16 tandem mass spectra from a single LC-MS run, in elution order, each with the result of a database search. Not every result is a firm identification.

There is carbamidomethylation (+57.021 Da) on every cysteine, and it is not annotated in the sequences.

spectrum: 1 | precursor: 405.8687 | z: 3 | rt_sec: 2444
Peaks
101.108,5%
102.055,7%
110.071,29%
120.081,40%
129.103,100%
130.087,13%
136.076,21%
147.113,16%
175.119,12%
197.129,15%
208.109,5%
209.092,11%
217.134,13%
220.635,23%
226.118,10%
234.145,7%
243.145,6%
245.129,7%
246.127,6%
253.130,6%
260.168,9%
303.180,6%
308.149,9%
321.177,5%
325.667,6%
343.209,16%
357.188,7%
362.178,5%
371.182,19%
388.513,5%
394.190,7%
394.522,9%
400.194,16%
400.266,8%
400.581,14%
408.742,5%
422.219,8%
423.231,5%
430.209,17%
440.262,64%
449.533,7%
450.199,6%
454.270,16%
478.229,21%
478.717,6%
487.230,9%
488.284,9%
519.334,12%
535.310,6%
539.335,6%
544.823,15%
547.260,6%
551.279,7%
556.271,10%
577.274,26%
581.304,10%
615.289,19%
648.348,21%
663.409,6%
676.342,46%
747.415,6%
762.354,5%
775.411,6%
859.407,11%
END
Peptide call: NKNPFHFN[Ammonia-loss]SK
Confidence: 75%
Alternatives: anything else, probability 25%
Peaks accounted for: imm. K (101.108); imm. H (110.071); imm. F (120.081); y1-H2O (129.103); y1-NH3 (130.087); y1 (147.113); b2-NH3 (226.118); y2 (234.145); b2 (243.145); y5²⁺ (308.149); b3 (357.188); precursor-NH3³⁺ (400.194); y7²⁺ (430.209); y4 (478.229); y8-NH3²⁺ (478.717); y8²⁺ (487.230); y9²⁺ (551.279); y5 (615.289); y6 (762.354); y7 (859.407)

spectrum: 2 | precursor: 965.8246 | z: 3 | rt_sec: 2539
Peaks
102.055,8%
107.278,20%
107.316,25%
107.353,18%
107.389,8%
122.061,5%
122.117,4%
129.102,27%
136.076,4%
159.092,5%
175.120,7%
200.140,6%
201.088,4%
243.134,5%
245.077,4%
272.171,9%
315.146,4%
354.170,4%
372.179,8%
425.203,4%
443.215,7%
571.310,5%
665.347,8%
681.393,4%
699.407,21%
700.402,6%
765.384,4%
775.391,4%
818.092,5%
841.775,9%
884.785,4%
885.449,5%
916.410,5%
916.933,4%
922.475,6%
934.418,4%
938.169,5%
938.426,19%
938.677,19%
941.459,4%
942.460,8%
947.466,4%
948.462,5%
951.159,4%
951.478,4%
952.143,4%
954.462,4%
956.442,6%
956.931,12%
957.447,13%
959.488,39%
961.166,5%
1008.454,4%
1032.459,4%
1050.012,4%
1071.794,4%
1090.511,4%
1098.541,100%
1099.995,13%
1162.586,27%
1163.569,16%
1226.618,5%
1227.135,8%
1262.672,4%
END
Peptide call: ELEAKKPSQPQEAEERPSEGIGETVR with an M+1 precursor
Confidence: 90%
Peaks accounted for: a1 (102.055); y1 (175.120); internal AK (200.140); internal EA (201.088); b2 (243.134); b3-H2O (354.170); b3 (372.179); b4-H2O (425.203); b4 (443.215); b5 (571.310); y12²⁺ (665.347); b6-H2O (681.393); b6 (699.407); y14²⁺ (765.384); y24³⁺ (884.785); y25³⁺ (922.475); y17²⁺ (942.460); precursor-H2O³⁺ (959.488); y19²⁺ (1050.012); y20²⁺ (1098.541); y21²⁺ (1162.586); y22²⁺ (1226.618)

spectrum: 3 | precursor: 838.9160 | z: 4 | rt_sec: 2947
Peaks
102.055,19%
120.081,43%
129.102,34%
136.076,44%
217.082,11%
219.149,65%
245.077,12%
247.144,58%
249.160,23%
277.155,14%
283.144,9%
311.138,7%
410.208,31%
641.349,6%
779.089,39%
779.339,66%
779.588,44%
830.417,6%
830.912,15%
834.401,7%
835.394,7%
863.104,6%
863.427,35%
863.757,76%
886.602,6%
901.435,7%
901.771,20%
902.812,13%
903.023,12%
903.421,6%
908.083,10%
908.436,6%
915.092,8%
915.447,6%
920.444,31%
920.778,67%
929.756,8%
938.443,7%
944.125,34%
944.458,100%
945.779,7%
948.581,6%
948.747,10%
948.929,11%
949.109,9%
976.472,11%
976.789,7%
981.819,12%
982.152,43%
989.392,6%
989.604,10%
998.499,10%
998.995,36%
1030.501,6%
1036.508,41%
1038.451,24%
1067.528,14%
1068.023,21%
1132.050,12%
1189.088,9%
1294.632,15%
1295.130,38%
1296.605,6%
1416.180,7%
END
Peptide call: VFYLAGNPDIEHPETMQQQQQ[Deamidated]QKSHGGRK
Confidence: 15%
Alternatives: VFYLAGNPDIEHPETMQQQQQQ[Deamidated]KSHGGRK, probability 15%; VFYLAGNPDIEHPETMQQQQ[Deamidated]QQKSHGGRK, probability 15%; VFYLAGNPDIEHPETMQQQ[Deamidated]QQQKSHGGRK, probability 15%; anything else, probability 40%
The fragments leave the site open.
Peaks accounted for under the best match: imm. E (102.055); imm. F (120.081); y1-H2O (129.102); imm. Y (136.076); a2 (219.149); b2 (247.144); b3 (410.208); y6 (641.349); precursor-H2O⁴⁺ (834.401); y22³⁺ (863.427); y22³⁺ M+1 (863.757); y23³⁺ (901.435); y23³⁺ M+1 (901.771); y24³⁺ (920.444); y24³⁺ M+1 (920.778); y25³⁺ (944.125); y25³⁺ M+1 (944.458); y26³⁺ (981.819); y17²⁺ (998.995); y18²⁺ (1067.528); y18²⁺ M+1 (1068.023); y19²⁺ (1132.050); y22²⁺ (1294.632); y22²⁺ M+1 (1295.130)

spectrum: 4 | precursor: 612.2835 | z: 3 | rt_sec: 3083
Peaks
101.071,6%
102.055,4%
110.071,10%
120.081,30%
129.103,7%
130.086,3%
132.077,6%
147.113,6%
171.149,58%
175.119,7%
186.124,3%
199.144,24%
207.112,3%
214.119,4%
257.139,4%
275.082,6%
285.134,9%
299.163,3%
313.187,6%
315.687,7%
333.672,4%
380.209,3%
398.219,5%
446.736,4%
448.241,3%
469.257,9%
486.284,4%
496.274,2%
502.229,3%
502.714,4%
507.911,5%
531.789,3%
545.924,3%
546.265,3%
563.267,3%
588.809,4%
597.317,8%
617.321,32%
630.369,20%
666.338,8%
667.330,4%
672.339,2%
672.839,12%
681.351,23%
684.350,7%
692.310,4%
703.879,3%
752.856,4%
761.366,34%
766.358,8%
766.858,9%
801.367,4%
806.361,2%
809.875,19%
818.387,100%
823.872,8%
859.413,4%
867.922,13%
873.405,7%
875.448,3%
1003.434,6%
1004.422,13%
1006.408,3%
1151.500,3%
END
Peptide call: HFLAQSFN[Ammonia-loss]TNEDTAEK
Confidence: 65%
Alternatives: HFLAQSFNTN[Ammonia-loss]EDTAEK, probability 10%; anything else, probability 25%
The fragments leave the site open.
Peaks accounted for under the best match: imm. Q (101.071); imm. E (102.055); imm. H (110.071); imm. F (120.081); y1-H2O (129.103); y1-NH3 (130.086); y1 (147.113); a2 (257.139); b2 (285.134); b5²⁺ (299.163); internal LAQ (313.187); b6-H2O²⁺ (333.672); b3-H2O (380.209); b3 (398.219); y4 (448.241); b4 (469.257); y9²⁺ (502.714); y5 (563.267); b5 (597.317); b6-H2O (666.338); b6-NH3 (667.330); b6 (684.350); y6 (692.310); y14-H2O²⁺ (766.858); y7 (806.361); y9 (1004.422); y10 (1151.500)

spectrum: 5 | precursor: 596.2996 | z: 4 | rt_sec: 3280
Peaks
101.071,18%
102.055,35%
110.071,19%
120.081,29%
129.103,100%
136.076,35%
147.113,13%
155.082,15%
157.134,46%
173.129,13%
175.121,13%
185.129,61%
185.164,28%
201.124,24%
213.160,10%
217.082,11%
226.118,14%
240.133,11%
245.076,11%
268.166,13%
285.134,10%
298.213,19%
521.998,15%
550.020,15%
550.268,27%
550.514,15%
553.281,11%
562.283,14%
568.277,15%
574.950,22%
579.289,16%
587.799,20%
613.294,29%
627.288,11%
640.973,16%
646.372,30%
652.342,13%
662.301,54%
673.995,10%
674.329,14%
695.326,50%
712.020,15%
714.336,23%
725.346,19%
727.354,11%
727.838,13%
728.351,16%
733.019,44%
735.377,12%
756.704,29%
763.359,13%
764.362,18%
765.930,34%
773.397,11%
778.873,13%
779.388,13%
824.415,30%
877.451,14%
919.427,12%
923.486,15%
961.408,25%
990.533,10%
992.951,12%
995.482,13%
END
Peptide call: IALVM[Oxidation]DGRGHLQISCPHMSSR with an M+1 precursor
Confidence: 80%
Alternatives: anything else, probability 20%
Peaks accounted for: imm. Q (101.071); imm. H (110.071); a2 (157.134); y1 (175.121); b2 (185.129); b3 (298.213); y19⁴⁺ (550.020); y19⁴⁺ M+1 (550.268); y19⁴⁺ M+2 (550.514); y15³⁺ (574.950); y16³⁺ (613.294); y17³⁺ (662.301); y18³⁺ (695.326); y6 (714.336); y19³⁺ (733.019); y20³⁺ (756.704); y16²⁺ (919.427); y8 (961.408); y17²⁺ (992.951)

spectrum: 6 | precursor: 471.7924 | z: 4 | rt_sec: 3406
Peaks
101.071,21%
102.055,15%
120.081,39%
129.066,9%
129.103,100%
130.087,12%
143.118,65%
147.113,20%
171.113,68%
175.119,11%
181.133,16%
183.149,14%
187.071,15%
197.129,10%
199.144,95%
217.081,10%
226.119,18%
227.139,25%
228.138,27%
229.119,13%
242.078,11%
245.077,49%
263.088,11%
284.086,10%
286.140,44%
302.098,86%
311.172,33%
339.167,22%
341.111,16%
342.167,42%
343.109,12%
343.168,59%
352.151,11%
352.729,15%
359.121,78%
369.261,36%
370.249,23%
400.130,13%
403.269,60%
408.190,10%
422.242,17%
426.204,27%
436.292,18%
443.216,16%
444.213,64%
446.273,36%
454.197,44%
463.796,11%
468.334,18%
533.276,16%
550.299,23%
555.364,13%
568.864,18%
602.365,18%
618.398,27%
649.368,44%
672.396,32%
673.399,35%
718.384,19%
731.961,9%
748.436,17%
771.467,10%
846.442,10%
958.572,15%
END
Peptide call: RLVVSKN[Deamidated]KPLVVQFQK
Confidence: 90%
Peaks accounted for: imm. Q (101.071); imm. F (120.081); y1-H2O (129.103); y1-NH3 (130.087); y1 (147.113); b3 (369.261); y3 (422.242); b8²⁺ (463.796); b4 (468.334); y4-NH3 (533.276); y4 (550.299); b5 (555.364); b10²⁺ (568.864); b11²⁺ (618.398); y5 (649.368); b13²⁺ (731.961); y6 (748.436); y8 (958.572)

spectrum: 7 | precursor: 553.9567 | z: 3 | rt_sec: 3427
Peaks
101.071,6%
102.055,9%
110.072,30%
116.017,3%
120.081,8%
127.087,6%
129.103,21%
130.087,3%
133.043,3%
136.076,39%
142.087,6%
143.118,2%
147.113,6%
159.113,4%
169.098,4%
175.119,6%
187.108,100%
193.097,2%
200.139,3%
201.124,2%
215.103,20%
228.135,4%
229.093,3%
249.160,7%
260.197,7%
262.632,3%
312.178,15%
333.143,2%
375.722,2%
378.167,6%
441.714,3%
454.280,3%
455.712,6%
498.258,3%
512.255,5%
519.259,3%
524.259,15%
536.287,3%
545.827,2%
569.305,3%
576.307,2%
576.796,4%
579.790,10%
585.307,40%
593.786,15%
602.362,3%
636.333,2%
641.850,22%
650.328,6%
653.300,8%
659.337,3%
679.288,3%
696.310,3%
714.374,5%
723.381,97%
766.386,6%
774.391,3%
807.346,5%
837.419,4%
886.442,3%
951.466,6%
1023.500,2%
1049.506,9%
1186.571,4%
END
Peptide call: DVYLPRDEAFGHLK
Confidence: 90%
Peaks accounted for: imm. E (102.055); imm. H (110.072); imm. F (120.081); y1-H2O (129.103); y1-NH3 (130.087); imm. Y (136.076); y1 (147.113); a2 (187.108); b2 (215.103); y2 (260.197); b3 (378.167); y4 (454.280); y10-H2O²⁺ (576.307); y10-NH3²⁺ (576.796); y10²⁺ (585.307); y11²⁺ (641.850); y12-H2O²⁺ (714.374); y12²⁺ (723.381)

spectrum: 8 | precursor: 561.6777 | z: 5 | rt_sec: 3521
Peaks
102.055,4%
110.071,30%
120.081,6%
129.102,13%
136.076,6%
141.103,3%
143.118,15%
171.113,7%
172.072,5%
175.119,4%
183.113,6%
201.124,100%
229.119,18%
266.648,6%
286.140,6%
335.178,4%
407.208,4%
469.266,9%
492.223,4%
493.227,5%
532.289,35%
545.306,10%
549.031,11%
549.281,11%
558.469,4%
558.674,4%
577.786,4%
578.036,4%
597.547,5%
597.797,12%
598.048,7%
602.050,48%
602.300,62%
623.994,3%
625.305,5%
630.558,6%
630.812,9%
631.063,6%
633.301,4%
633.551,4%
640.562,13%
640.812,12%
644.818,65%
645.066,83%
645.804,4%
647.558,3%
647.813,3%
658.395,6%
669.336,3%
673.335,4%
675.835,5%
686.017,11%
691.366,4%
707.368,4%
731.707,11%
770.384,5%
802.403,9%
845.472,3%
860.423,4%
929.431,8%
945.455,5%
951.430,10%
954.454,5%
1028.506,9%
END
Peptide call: DLGNPDHGENFARPILGGSSTHPYPR
Confidence: 90%
Peaks accounted for: imm. E (102.055); imm. H (110.071); imm. F (120.081); imm. Y (136.076); y1 (175.119); a2 (201.124); b2 (229.119); y4²⁺ (266.648); b3 (286.140); y5²⁺ (335.178); y4 (532.289); y11-NH3²⁺ (577.786); y17³⁺ (623.994); y19³⁺ (686.017); y13²⁺ (691.366); y20³⁺ (731.707); y6 (770.384); y22³⁺ (802.403)

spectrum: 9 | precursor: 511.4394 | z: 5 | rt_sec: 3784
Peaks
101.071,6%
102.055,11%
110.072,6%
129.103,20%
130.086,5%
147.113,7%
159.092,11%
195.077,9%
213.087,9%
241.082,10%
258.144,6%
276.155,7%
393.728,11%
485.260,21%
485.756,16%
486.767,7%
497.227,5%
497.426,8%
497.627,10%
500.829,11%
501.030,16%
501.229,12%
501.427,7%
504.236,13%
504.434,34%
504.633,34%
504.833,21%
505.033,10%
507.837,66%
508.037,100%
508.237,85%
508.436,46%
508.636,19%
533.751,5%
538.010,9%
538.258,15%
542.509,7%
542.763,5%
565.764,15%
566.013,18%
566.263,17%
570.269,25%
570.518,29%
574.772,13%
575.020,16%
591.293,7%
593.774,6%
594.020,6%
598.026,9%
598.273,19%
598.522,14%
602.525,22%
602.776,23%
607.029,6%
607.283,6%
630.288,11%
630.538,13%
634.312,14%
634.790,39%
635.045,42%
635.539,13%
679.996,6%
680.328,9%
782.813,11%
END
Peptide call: none found

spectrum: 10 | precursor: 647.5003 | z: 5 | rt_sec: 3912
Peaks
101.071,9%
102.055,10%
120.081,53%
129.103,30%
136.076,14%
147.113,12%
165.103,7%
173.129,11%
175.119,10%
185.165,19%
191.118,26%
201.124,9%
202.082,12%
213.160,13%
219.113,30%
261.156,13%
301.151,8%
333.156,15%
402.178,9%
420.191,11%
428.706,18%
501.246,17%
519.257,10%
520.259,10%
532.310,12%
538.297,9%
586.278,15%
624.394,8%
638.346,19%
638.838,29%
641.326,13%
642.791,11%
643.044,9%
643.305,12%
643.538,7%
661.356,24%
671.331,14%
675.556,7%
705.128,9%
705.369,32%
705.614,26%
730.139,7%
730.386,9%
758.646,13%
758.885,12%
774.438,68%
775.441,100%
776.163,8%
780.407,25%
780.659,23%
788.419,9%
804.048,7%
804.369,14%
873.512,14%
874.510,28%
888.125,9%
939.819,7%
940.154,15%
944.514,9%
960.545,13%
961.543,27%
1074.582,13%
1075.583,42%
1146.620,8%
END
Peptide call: LVFCLQQAEDDKCGDIGISIDHDDGTRR
Confidence: 40%
Alternatives: anything else, probability 60%
Peaks accounted for: imm. Q (101.071); imm. E (102.055); imm. F (120.081); y1 (175.119); a2 (185.165); b2 (213.160); y7-NH3²⁺ (420.191); y7²⁺ (428.706); b4 (520.259); y10²⁺ (586.278); y12²⁺ (671.331); b13²⁺ (804.369)

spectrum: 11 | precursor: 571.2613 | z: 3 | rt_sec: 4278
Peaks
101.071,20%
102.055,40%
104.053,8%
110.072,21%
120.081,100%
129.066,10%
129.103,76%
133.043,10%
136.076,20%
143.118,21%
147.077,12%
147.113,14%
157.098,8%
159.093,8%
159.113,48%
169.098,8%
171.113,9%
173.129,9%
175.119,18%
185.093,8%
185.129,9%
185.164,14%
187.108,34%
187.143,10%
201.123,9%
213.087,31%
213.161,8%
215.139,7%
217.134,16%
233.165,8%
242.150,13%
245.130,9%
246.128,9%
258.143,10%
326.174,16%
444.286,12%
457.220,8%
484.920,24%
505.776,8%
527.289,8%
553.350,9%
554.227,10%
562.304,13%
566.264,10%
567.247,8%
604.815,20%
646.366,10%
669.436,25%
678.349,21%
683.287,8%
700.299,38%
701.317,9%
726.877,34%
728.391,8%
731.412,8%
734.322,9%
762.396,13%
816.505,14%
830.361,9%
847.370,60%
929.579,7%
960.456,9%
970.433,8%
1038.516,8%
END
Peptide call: SSNSFQTLFENQN[Ammonia-loss]GR
Confidence: 20%
Alternatives: SSNSFQTLFEN[Ammonia-loss]QNGR, probability 10%; SSNSFQTLFENQ[Ammonia-loss]NGR, probability 10%; anything else, probability 60%
The fragments leave the site open.
Peaks accounted for under the best match: imm. Q (101.071); imm. E (102.055); imm. F (120.081); a2 (147.077); y1 (175.119); y4 (457.220); y5-NH3 (554.227); y6 (700.299); y7 (847.370); y8 (960.456)

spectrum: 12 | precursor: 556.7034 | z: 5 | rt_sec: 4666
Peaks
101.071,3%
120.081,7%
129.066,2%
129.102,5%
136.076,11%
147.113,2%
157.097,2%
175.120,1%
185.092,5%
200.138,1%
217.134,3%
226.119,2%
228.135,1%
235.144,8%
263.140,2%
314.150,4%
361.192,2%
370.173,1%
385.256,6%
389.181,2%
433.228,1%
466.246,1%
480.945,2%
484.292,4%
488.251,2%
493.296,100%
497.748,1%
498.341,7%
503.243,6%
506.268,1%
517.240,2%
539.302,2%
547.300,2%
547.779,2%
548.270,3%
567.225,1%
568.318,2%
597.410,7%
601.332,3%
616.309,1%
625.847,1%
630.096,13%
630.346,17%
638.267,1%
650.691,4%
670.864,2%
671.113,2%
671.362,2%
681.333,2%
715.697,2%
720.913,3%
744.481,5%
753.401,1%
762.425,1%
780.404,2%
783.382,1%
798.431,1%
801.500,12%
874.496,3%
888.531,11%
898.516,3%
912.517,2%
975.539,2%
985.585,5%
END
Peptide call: VYPENKVPSLEHN[Deamidated]GKVLGESLDLIK
Confidence: 60%
Alternatives: anything else, probability 40%
Peaks accounted for: y1-H2O (129.102); imm. Y (136.076); y1 (147.113); a2 (235.144); b2 (263.140); y18³⁺ (650.691); y14²⁺ (762.425); b14²⁺ (783.382); y8 (874.496); y18²⁺ (975.539)

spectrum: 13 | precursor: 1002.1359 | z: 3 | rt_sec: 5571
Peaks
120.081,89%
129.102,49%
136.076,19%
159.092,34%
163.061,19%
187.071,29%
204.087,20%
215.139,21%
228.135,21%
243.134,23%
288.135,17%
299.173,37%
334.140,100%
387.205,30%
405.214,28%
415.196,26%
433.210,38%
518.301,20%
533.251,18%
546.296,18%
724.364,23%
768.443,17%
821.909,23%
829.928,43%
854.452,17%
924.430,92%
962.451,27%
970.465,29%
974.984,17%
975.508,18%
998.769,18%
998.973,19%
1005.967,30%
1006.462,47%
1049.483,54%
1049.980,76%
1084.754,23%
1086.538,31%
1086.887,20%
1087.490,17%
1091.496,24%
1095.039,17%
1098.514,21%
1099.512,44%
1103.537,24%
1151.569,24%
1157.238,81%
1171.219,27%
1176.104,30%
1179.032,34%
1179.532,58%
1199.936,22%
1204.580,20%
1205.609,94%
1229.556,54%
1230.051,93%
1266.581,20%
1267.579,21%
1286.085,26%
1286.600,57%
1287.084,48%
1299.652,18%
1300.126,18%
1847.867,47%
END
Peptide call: EGFVLTCVSYPTADCVIETHKEGDLY with an M+1 precursor
Confidence: 90%
Peaks accounted for: imm. F (120.081); imm. Y (136.076); b2 (187.071); b3 (334.140); a4 (405.214); b4-H2O (415.196); b4 (433.210); a5 (518.301); b5 (546.296); y6 (724.364); y16²⁺ (924.430); y8 (962.451); y17²⁺ (1005.967); y17²⁺ M+1 (1006.462); y18²⁺ (1049.483); y18²⁺ M+1 (1049.980); y9 (1091.496); y20²⁺ (1179.032); y20²⁺ M+1 (1179.532); y10 (1204.580); y21²⁺ (1229.556); y21²⁺ M+1 (1230.051); y22²⁺ (1286.085); y16 (1847.867)

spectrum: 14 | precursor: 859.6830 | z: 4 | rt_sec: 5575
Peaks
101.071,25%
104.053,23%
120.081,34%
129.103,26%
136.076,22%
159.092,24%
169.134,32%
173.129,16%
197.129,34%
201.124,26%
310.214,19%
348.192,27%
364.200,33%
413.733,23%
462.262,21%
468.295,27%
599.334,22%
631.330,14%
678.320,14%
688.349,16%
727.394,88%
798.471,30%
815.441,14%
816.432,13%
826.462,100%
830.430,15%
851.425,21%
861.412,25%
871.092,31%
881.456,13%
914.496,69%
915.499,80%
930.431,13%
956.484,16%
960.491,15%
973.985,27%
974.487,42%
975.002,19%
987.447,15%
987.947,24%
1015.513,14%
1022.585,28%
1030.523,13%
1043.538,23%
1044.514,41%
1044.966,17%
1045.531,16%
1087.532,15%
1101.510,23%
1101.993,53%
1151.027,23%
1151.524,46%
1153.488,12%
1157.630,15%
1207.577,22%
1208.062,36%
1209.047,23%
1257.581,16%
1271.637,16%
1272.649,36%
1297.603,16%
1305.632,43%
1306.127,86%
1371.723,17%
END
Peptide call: RTPLMQVPVLVDLN[Deamidated]GNHLWVNCEQHYSSK
Confidence: 60%
Alternatives: RTPLMQVPVLVDLNGN[Deamidated]HLWVNCEQHYSSK, probability 10%; RTPLMQVPVLVDLNGNHLWVN[Deamidated]CEQHYSSK, probability 5%; anything else, probability 25%
The fragments leave the site open.
Peaks accounted for under the best match: imm. Q (101.071); imm. M (104.053); y1-H2O (129.103); imm. Y (136.076); imm. W (159.092); internal PVL (310.214); b6²⁺ (364.200); b7²⁺ (413.733); b8²⁺ (462.262); b4 (468.295); b5 (599.334); b6 (727.394); a7 (798.471); b7 (826.462); b9 (1022.585); y19²⁺ (1151.027); y19²⁺ M+1 (1151.524); y20²⁺ (1207.577); y22²⁺ (1305.632); y22²⁺ M+1 (1306.127)

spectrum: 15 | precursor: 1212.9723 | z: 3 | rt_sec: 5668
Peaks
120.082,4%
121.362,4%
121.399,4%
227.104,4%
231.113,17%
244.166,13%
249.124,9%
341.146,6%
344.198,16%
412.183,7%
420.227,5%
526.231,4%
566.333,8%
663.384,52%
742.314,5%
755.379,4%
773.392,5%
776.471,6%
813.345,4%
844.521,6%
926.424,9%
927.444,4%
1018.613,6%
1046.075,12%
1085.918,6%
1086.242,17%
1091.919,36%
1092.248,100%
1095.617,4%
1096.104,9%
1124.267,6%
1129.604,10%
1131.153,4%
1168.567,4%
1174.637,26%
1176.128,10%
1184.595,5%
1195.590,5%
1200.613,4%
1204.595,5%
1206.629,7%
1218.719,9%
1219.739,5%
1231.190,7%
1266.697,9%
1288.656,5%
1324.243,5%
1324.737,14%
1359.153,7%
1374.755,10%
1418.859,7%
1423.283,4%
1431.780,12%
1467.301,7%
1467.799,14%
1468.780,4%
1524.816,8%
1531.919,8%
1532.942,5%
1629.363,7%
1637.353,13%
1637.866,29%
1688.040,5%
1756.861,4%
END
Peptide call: FTLPENANTDAISAVCQDGVLTVTVNKLPPPQPK with an M+2 precursor
Confidence: 98%
Peaks accounted for: imm. F (120.082); internal PE (227.104); b2-H2O (231.113); y2 (244.166); b2 (249.124); internal PEN (341.146); b3-H2O (344.198); internal PENA (412.183); internal PPPQ (420.227); internal PENAN (526.231); y5 (566.333); y6 (663.384); b7-H2O (755.379); b7 (773.392); y7 (776.471); y16²⁺ (844.521); y9 (1018.613); y19²⁺ (1046.075); y20²⁺ (1095.617); y32³⁺ (1129.604); y22²⁺ (1174.637); precursor-NH3³⁺ (1206.629); y11 (1218.719); y23²⁺ (1231.190); y24²⁺ (1266.697); y25²⁺ (1324.243); y25²⁺ M+1 (1324.737); y26²⁺ (1374.755); y13 (1418.859); y27²⁺ (1431.780); y28²⁺ (1467.301); y28²⁺ M+1 (1467.799); y14 (1531.919); y31²⁺ (1637.353); y31²⁺ M+1 (1637.866); y16 (1688.040)

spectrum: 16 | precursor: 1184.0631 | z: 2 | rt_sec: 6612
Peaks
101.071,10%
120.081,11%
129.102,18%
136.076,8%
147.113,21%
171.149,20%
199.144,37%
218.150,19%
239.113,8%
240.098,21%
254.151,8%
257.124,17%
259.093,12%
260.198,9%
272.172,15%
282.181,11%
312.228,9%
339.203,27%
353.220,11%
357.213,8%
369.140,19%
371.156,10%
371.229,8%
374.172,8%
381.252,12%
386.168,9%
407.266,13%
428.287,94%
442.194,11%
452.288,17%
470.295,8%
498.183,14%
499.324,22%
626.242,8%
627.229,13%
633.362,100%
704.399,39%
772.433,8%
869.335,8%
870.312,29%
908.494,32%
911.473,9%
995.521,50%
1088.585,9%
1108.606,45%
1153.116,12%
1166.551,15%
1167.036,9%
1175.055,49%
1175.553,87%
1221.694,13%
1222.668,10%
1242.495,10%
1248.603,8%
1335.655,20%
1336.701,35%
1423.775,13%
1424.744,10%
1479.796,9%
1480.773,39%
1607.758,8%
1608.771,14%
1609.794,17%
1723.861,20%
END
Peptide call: QQEEENEGSN[Deamidated]ILSGFAPEFLK
Confidence: 98%
Peaks accounted for: a1 (101.071); imm. F (120.081); y1-H2O (129.102); y1 (147.113); b2-H2O (239.113); b2-NH3 (240.098); b2 (257.124); internal EE (259.093); y2 (260.198); b3-NH3 (369.140); internal ILSG (371.229); internal PEF (374.172); b3 (386.168); y3 (407.266); b4-NH3 (498.183); b5-H2O (626.242); b5-NH3 (627.229); y5 (633.362); y6 (704.399); b7-H2O (869.335); b7-NH3 (870.312); y8 (908.494); y9 (995.521); y10 (1108.606); precursor-H2O²⁺ (1175.055); precursor-NH3²⁺ (1175.553); y11 (1221.694); y14 (1480.773); y16 (1723.861)

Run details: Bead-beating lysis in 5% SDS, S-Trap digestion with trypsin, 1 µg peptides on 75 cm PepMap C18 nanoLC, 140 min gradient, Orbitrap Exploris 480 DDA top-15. The sample: material: tempeh; extract: SDS lysate, S-Trap tryptic peptides. The proteins underwent trypsin digestion. Instrument: Orbitrap Exploris 480, HCD.